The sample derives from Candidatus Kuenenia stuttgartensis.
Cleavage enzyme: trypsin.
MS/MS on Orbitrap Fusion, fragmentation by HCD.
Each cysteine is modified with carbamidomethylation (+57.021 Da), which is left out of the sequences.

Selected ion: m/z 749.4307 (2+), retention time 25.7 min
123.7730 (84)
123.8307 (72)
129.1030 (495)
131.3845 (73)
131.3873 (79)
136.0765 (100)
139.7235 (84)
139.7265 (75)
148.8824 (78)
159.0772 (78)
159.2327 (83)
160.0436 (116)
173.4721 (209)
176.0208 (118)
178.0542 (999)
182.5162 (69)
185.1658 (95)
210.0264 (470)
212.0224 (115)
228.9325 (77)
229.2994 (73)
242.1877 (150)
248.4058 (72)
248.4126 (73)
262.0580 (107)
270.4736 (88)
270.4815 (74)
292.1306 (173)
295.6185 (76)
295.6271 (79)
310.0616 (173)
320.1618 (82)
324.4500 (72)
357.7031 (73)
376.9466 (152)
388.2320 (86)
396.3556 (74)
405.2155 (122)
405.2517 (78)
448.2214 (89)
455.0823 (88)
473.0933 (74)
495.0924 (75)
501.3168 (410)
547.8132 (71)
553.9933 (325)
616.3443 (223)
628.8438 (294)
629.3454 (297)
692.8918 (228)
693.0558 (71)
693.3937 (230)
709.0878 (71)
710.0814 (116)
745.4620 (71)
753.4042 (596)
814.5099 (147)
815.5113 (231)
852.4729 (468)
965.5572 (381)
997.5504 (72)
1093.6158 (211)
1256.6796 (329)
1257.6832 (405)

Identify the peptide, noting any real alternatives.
{"IKYQLVHDLGVGR": "confident, 99%"}

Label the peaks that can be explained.
immonium Y	136.0765
b2	242.1877
y4	388.2320
int(YQL)	405.2155
b3	405.2517
y5	501.3168
y6	616.3443
y11^2	628.8438
y11^2 isotope	629.3454
y12^2	692.8918
y12^2 isotope	693.3937
b6	745.4620
y7	753.4042
y8	852.4729
y9	965.5572
b8	997.5504
y10	1093.6158
y11	1256.6796
y11 isotope	1257.6832

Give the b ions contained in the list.
b2, b3, b6 and b8.

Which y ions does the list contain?
y4, y5, y6, y7, y8, y9, y10, y11 and y12.

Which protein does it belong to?
Alkyl hydroperoxide reductase C (kustc0541, Q1PVM6, Kuenenia stuttgartiensis), residues 133 to 145; the same sequence is also encoded elsewhere (other genes: 2).

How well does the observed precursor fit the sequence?
Referenced to the computed m/z of 749.4304, the error is +0.3 ppm.